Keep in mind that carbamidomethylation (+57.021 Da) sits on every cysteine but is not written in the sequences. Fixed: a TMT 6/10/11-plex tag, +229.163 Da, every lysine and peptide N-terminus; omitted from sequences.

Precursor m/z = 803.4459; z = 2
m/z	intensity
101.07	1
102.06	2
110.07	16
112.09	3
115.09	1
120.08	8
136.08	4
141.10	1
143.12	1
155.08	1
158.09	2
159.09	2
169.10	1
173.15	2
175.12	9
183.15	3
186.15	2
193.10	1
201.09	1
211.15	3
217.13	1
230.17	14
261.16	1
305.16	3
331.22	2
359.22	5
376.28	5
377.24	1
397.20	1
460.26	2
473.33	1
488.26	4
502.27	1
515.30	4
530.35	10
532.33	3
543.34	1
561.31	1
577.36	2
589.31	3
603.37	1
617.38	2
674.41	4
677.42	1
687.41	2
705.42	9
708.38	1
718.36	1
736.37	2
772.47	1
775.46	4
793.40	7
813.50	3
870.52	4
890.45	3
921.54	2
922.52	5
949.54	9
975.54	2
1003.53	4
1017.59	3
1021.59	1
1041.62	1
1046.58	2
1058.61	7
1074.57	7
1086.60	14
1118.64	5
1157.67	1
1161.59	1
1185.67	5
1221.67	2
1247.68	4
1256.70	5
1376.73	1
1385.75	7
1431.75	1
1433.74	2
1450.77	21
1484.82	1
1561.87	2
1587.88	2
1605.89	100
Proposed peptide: EETFGPLAPLFR
Certainty: confident
Not ruled out: nothing close
PTMs: only the fixed ones
Formula: C73[13C]4H117N16[15N]O20
Monoisotopic mass: 1604.8765 Da
Precursor error: +0.4 ppm
Share of listed intensity explained: 55%
Precursor neutral mass: 1604.877 Da
Residues the ladder does not order: P9-F11
Fragment annotation:
102.06 → Imm-E
112.09 → Imm-R-NH3
120.08 → Imm-F
158.09 → y1-NH3
175.12 → y1
230.17 → cleaved tag
305.16 → y2-NH3
331.22 → a1
359.22 → b1
460.26 → a2
488.26 → b2
515.30 → y4-NH3
532.33 → y4
561.31 → a3
589.31 → b3
603.37 → y5
708.38 → a4
718.36 → b4-H2O
736.37 → b4
793.40 → b5
813.50 → y7
870.52 → y8
890.45 → b6
975.54 → a7
1003.53 → b7
1017.59 → y9
1046.58 → a8
1074.57 → b8
1118.64 → y10
1247.68 → y11
1605.89 → p

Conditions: The analysed material came from Cupriavidus necator H16. Experimental condition: strain: H16; material: cells. Digestion protease: trypsin. The instrument was Q Exactive. Multiply charged fragments may be listed at their singly charged m/z, since the data were charge-deconvoluted.